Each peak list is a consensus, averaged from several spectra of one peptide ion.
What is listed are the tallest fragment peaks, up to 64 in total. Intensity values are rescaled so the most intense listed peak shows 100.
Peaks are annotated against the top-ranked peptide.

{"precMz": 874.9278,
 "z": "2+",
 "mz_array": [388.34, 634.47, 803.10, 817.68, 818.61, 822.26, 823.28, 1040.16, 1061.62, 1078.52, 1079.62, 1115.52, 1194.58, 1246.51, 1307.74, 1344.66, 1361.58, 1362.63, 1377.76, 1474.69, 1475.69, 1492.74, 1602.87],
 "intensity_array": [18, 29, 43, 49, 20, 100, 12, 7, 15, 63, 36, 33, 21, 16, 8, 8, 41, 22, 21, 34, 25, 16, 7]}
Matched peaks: y3 388.34, y5 634.47, y9-NH3 1061.62, y9 1078.52, y9 13C 1079.62, b10 1115.52, b11 1246.51, b12-NH3 1344.66, b12 1361.58, b12 13C 1362.63, y12 1377.76, b13 1474.69, y13 1492.74
Proposed sequence: KQDALDNTNDMDLKK (confidence 99%)
Modified residues: none
Share of listed intensity explained: 55%
Source protein: Acidic leucine-rich nuclear phosphoprotein 32-related protein (PF14_0257, Q8ILI6)
Taxon: Plasmodium falciparum

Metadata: The sample was taken from Plasmodium falciparum. How were the ions fragmented? By CID. Fragment m/z values are accurate only to about 0.5.